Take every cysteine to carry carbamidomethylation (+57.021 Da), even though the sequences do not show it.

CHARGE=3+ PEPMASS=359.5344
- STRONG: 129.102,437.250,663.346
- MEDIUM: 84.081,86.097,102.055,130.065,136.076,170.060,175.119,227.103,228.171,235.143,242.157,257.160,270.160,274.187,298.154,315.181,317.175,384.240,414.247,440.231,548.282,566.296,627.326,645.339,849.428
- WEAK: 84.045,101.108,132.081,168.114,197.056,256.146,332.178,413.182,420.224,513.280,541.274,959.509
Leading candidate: VKWPEYVR
Assignment confidence: 99%
Modified residues: none; Elemental formula: C52H77N13O12; Calculated mass: 1075.5815 Da; Error: -0.1 ppm; Taxon: Sordaria macrospora; Cleavage: one end was not made by the enzyme; Order not fixed by the main ion series: V1-K2
Annotated peaks:
* 175.119 = y1
* 274.187 = y2
* 437.250 = y3
* 566.296 = y4
* 663.346 = y5
* 332.178 = y5++
* 849.428 = y6
* 228.171 = b2
* 414.247 = b3
* 257.160 = y2-NH3
* 420.224 = y3-NH3
* 548.282 = y4-H2O
* 645.339 = y5-H2O
* 959.509 = y7-H2O
* 227.103 = PE internal
* 315.181 = KW internal
* 413.182 = WPE internal
* 541.274 = KWPE internal
* 84.045 = immonium E-H2O
* 84.081 = immonium K-NH3
* 101.108 = immonium K
* 102.055 = immonium E
* 136.076 = immonium Y

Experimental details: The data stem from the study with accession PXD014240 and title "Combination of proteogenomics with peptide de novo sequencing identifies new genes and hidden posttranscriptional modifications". The analysed material came from Sordaria macrospora. Sample conditions: strain: R19027 (wild type); genotype: wild type; genome: PRJNA391581; material: mycelium; time: 7 days; medium: BMM liquid medium; method: trypsin digestion, pH 8. The sample was digested using trypsin.